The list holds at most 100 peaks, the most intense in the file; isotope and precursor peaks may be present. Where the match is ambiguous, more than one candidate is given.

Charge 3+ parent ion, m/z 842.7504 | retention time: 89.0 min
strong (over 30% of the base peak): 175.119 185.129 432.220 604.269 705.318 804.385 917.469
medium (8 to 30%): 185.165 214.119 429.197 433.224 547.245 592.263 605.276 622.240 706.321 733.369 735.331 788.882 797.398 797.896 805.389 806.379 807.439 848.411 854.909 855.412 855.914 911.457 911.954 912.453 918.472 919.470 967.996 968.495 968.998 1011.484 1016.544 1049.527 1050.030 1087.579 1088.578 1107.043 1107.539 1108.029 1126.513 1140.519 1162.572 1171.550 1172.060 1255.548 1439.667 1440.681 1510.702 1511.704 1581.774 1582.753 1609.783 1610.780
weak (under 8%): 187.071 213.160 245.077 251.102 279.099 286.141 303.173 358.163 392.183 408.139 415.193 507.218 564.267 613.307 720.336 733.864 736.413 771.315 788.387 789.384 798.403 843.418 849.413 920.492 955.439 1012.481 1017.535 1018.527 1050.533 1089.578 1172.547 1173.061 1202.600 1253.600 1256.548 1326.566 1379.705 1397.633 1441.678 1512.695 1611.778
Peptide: ALEDYLIDQGLADAVLVTGDGAER with a sodium ion in place of a proton (+21.982 Da) (unlocalised) - very likely, 90%
What each peak is: 175.119 -> y(1); 185.129 -> b(2); 185.165 -> int(VL-CO); 187.071 -> int(AD); 213.160 -> int(VL); 245.077 -> int(ED); 251.102 -> int(ID(+21.98)); 279.099 -> int(DY); 286.141 -> int(DAV); 358.163 -> int(LED); 392.183 -> int(DYL); 408.139 -> int(EDY); 415.193 -> y(4)-NH3; 429.197 -> b(4); 432.220 -> y(4); 433.224 -> y(4) isotope; 547.245 -> y(5); 564.267 -> a(5); 592.263 -> b(5); 604.269 -> y(6); 605.276 -> y(6) isotope; 705.318 -> y(7); 706.321 -> y(7) isotope; 804.385 -> y(8); 805.389 -> y(8) isotope; 854.909 -> y(17)++; 855.412 -> y(17)++ isotope; 855.914 -> y(17)++ 2nd isotope; 911.457 -> y(18)++; 911.954 -> y(18)++ isotope; 912.453 -> y(18)++ 2nd isotope; 917.469 -> y(9); 918.472 -> y(9) isotope; 919.470 -> y(9) 2nd isotope; 955.439 -> b(8); 967.996 -> y(19)++; 968.495 -> y(19)++ isotope; 968.998 -> y(19)++ 2nd isotope; 1016.544 -> y(10); 1049.527 -> y(20)++; 1050.030 -> y(20)++ isotope; 1050.533 -> y(20)++ 2nd isotope; 1087.579 -> y(11); 1088.578 -> y(11) isotope; 1089.578 -> y(11) 2nd isotope; 1107.043 -> y(21)++; 1107.539 -> y(21)++ isotope; 1140.519 -> b(10); 1171.550 -> y(22)++; 1172.060 -> y(22)++ isotope; 1202.600 -> y(12); 1253.600 -> b(11); 1439.667 -> b(13); 1440.681 -> b(13) isotope; 1441.678 -> b(13) 2nd isotope; 1510.702 -> b(14); 1511.704 -> b(14) isotope; 1512.695 -> b(14) 2nd isotope; 1581.774 -> a(15); 1609.783 -> b(15); 1610.780 -> b(15) isotope; 1611.778 -> b(15) 2nd isotope

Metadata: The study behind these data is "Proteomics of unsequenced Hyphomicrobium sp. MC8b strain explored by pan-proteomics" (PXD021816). Taxonomy: Hyphomicrobium sp. MC8b. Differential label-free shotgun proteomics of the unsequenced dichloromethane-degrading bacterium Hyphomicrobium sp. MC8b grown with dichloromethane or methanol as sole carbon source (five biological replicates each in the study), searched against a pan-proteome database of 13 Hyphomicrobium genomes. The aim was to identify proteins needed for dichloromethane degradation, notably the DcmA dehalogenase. Experimental condition: strain: MC8b; material: cells; medium: mineral minimal medium; time: exponential phase; genome: PRJEB40967. The enzyme used for digestion was trypsin. Mass spectrometer used: Q Exactive HF.